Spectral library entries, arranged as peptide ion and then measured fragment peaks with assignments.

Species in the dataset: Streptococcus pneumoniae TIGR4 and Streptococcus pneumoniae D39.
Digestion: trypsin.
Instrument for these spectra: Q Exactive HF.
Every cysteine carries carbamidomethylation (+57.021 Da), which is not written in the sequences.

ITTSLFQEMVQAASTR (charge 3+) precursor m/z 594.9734
142.124; 92
158.093; 93 y_1-NH3
170.990; 76
175.118; 246 y_1
185.089; 73
187.143; 156 a_2
200.104; 87 int QA
215.142; 83 b_2
221.512; 87
241.082; 143
258.109; 126 int QE
272.124; 119
284.162; 105
285.010; 89
346.173; 86 y_3-NH3
363.198; 226 y_3
385.197; 138
405.181; 110
434.237; 526 y_4
498.284; 93 b_5-H2O
505.270; 846 y_5
516.295; 124 b_5
532.250; 80
615.308; 82
616.306; 264 y_6-NH3
627.348; 75
633.335; 999 y_6
634.329; 311
732.405; 597 y_7
863.441; 271 y_8
891.337; 90
920.486; 104 b_8
921.463; 126
992.472; 265 y_9
1120.547; 144 y_10
1439.699; 81
Conf.: 99%

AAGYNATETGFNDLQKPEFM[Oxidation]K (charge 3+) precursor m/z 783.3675
186.088; 181
193.096; 738
195.076; 154
200.103; 412 b_3
221.091; 156
227.102; 124
230.128; 185
231.097; 162
239.149; 98
240.136; 84
269.125; 201
278.110; 189
294.145; 233 y_2
297.121; 118
335.174; 363
374.169; 116 int PEF
375.164; 113
377.216; 153 y_3-CH4SO
389.164; 132 int TETG
406.172; 139 int AGYN
432.190; 326
434.174; 94
441.214; 222 y_3
460.181; 237 b_5-NH3
477.207; 111 b_5
503.225; 119
518.209; 86
521.209; 119
535.216; 134
585.295; 103
603.314; 880 y_5-CH4SO
646.239; 83
649.297; 139 b_7
667.310; 999 y_5
675.330; 90
713.377; 85
731.415; 244
732.392; 109
753.890; 122
754.381; 158
777.372; 105 precursor-H2O+++
785.867; 98 y_13++
786.383; 97
795.405; 274 y_6
842.420; 113
859.481; 88
860.437; 108
869.413; 114
904.438; 114
905.430; 83
906.441; 127 y_7-NH3
923.451; 101 y_7
972.550; 209 y_8-CH4SO
973.520; 104
1036.548; 145 y_8
1037.538; 88
1087.581; 118 y_9-CH4SO
1151.564; 111 y_9
1201.630; 142
1202.611; 85
1265.589; 137
1266.616; 84
1506.752; 91 y_13-CH4SO
1507.724; 83
Conf.: 99%

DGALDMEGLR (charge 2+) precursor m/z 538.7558
86.097; 519 immonium L/I
98.541; 132
138.714; 126
140.840; 111
145.059; 139 a_2
157.133; 169
173.055; 999 b_2
174.055; 133
175.117; 191 y_1
208.922; 127
221.111; 277
244.094; 666 b_3
345.224; 302 y_3
474.267; 244 y_4
605.318; 585
606.303; 231
720.333; 621 y_6
721.314; 154
833.399; 182
Conf.: 99%

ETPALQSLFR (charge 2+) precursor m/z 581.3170
86.096; 390 immonium L/I
93.546; 204
140.070; 281
141.102; 695 int PA-CO
169.097; 999 int PA
185.090; 339
203.104; 299 a_2
223.109; 236
466.274; 386 y_8++
466.756; 242
522.306; 598 y_4
650.356; 785 y_5
709.050; 255
749.998; 302
763.435; 968 y_6
834.482; 577 y_7
931.526; 575 y_8
932.514; 386
Conf.: 99%